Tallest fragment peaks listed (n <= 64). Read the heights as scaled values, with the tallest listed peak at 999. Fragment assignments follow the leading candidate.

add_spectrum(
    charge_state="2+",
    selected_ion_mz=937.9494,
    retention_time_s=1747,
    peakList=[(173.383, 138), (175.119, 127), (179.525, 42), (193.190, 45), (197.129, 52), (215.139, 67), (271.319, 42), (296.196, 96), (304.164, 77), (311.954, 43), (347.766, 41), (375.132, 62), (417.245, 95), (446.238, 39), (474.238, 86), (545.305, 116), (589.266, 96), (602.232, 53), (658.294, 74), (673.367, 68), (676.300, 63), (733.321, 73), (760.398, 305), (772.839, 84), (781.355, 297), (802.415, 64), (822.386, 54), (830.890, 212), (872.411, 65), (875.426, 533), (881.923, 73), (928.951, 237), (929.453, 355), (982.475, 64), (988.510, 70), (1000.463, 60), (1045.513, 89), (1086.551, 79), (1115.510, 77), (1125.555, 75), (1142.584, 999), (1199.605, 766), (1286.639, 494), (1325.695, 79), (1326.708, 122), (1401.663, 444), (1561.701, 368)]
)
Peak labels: y1 = 175.119, y2 = 304.164, y3 = 417.245, y4 = 545.305, y5 = 673.367, y6 = 760.398, y7 = 875.426, y8 = 988.510, y10 = 1142.584, y11 = 1199.605, y12 = 1286.639, y13 = 1401.663, y14 = 1561.701, y14²⁺ = 781.355, y15²⁺ = 830.890, b2 = 215.139, b4 = 474.238, b5 = 589.266, b6 = 676.300, b7 = 733.321, b11 = 1115.510, y10-NH3 = 1125.555, y14-NH3²⁺ = 772.839, y16-H2O²⁺ = 872.411, b2-H2O = 197.129, b3-H2O = 296.196, b6-H2O = 658.294, b10-H2O = 982.475, precursor-H2O²⁺ = 928.951, int. VC(cam)D = 375.132, precursor-H2O²⁺ 13C = 929.453
Proposed sequence: LTVC(cam)DSGPGLDSQQLER 99%
Modified residues: carbamidomethylation on C4 | Calculated mass: 1873.8840 Da | Error: +0.1 ppm | Protein match: histidine kinase (tcrY, A0A0D8FYA4) | Organism: Ferrimicrobium acidiphilum | Neutral mass: 1873.884 Da | Residues the ladder does not order: L1-T2, P8-G9

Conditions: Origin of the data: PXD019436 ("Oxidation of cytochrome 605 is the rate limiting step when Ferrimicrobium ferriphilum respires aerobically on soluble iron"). The sample material stems from Ferrimicrobium acidiphilum DSM 19497. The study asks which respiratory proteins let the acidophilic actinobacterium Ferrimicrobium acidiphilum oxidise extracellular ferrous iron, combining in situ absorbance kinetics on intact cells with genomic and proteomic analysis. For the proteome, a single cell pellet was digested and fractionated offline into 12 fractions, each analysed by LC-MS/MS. Recorded for this sample: strain: DSM 19497; material: cells. Protease: trypsin. Acquisition details: instrument Orbitrap Fusion, fragmentation HCD.